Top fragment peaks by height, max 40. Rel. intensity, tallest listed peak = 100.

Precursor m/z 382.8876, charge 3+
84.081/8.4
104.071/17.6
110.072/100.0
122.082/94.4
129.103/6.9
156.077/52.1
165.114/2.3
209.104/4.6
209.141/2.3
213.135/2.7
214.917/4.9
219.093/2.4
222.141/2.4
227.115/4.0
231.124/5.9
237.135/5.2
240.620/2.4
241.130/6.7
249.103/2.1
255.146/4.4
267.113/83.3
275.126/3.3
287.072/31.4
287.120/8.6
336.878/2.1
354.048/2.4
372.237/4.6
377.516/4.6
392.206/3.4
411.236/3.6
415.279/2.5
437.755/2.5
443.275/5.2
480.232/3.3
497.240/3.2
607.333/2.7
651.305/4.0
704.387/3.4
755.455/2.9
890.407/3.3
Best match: RSKAPSKHVH - very high
Modifications: none | Formula: C49H83N19O13 | Monoisotopic mass: 1145.6418 Da | Precursor error: -0.7 ppm | Matched intensity: 40% | Source protein: General transcription and DNA repair factor IIH helicase/translocase subunit XPB (ERCC3, P19447) | Measured neutral mass: 1145.641 Da | Order taken from the database: R1-K3, S6-K7
Assigned peaks:
110.072,H immonium
156.077,y1
84.081,K-NH3 immonium
443.275,b4
237.135,y2-H2O
372.237,b3
255.146,y2
227.115,b2-NH3
704.387,y6
392.206,y3
755.455,b7
213.135,b4-H2O++
607.333,y5
415.279,a4
437.755,b8-H2O++
222.141,b4++

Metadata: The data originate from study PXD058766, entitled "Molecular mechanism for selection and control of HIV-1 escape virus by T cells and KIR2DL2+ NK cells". Organisms in this study: Homo sapiens and Human immunodeficiency virus 1. Sample details: strain: CD4.221-C*12:02; material: B lymphoblastoid cells; treatment: HIV-1 NL4-3 PolV472A infection; genotype: virus Pol V472A mutant; time: 3 days post infection; extract: HLA class I peptides (W6/32 immunoprecipitation); fraction: odd fraction pool. The analysis was done without digesting the sample with a protease. Measurements were performed with Q Exactive HF as the instrument.